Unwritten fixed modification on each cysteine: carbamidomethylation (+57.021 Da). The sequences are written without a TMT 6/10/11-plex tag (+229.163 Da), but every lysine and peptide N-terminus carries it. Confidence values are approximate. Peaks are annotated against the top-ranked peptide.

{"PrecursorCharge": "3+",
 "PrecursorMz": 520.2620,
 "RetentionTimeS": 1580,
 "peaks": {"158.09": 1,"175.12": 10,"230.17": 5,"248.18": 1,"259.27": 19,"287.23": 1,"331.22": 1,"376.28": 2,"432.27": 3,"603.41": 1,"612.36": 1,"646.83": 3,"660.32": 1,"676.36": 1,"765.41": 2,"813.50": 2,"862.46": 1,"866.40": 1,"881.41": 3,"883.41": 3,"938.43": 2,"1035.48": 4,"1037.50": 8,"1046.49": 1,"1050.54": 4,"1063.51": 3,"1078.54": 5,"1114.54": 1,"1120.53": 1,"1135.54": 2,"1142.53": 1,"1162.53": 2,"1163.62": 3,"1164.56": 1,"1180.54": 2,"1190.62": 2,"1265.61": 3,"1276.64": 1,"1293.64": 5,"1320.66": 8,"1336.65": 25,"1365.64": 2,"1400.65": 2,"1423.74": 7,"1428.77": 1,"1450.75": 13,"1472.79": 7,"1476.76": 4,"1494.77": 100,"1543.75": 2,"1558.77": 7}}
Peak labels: -
First choice: no confident match
Observed mass: 1557.764 Da

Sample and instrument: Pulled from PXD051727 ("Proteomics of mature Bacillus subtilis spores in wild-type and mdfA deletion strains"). The sample analysed here came from Bacillus subtilis PY79. Proteins were subjected to digestion with trypsin. The instrument in this experiment was Orbitrap Fusion.